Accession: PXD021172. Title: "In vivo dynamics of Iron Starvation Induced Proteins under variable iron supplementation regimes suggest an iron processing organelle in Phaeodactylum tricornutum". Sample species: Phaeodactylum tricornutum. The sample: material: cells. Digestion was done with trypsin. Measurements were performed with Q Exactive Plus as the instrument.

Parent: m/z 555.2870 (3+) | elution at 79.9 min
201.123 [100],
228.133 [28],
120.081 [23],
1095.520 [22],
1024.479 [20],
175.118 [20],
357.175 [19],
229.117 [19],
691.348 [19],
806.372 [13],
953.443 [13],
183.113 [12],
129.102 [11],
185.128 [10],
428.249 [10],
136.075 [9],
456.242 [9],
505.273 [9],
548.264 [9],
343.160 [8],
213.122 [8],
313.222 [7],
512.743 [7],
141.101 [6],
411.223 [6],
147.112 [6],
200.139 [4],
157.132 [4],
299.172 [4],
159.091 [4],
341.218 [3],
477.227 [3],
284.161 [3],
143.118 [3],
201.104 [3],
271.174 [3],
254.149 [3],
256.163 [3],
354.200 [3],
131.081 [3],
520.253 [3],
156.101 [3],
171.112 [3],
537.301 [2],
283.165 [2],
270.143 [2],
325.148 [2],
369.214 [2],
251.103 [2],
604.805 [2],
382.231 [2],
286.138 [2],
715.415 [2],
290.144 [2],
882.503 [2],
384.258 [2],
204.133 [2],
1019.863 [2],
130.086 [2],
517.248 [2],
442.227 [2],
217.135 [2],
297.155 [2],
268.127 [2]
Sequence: DLGGLLAAFDWSKDR (0.99)
Modified residues: none
Calculated monoisotopic mass: 1662.8366 Da
Bonds covered: 12 of 14
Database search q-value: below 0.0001
Protein: alpha-1,2-Mannosidase (PTTT1_LOCUS30248, A0A8J9SZ04)
Location: 113-127
Species: Phaeodactylum tricornutum
Measured neutral mass: 1662.839 Da
Stretches of unproven order: D1-L2, S12-K13
Labelled peaks:
201.123 [100] [a2],
228.133 [28] [LGG internal],
120.081 [23] [immonium F],
1095.520 [22] [y9],
1024.479 [20] [y8],
175.118 [20] [y1],
357.175 [19] [?],
229.117 [19] [b2],
691.348 [19] [y5],
806.372 [13] [y6],
953.443 [13] [y7],
183.113 [12] [?],
129.102 [11] [?],
185.128 [10] [LA internal],
428.249 [10] [a5],
136.075 [9] [?],
456.242 [9] [b5],
505.273 [9] [y4],
548.264 [9] [y9²⁺],
343.160 [8] [b4],
213.122 [8] [?],
313.222 [7] [?],
512.743 [7] [y8²⁺],
141.101 [6] [?],
411.223 [6] [?],
147.112 [6] [?],
200.139 [4] [?],
157.132 [4] [LA-CO internal],
299.172 [4] [?],
159.091 [4] [immonium W],
341.218 [3] [LGGL internal],
477.227 [3] [y7²⁺],
284.161 [3] [?],
143.118 [3] [LG-CO internal],
201.104 [3] [?],
271.174 [3] [?],
254.149 [3] [?],
256.163 [3] [LAA internal],
354.200 [3] [?],
131.081 [3] [?],
520.253 [3] [?],
156.101 [3] [?],
171.112 [3] [LG internal],
537.301 [2] [?],
283.165 [2] [?],
270.143 [2] [?],
325.148 [2] [b4-H2O],
369.214 [2] [?],
251.103 [2] [?],
604.805 [2] [y10²⁺],
382.231 [2] [?],
286.138 [2] [b3],
715.415 [2] [?],
290.144 [2] [y2],
882.503 [2] [?],
384.258 [2] [?],
204.133 [2] [?],
1019.863 [2] [?],
130.086 [2] [?],
517.248 [2] [?],
442.227 [2] [?],
217.135 [2] [?],
297.155 [2] [?],
268.127 [2] [b3-H2O]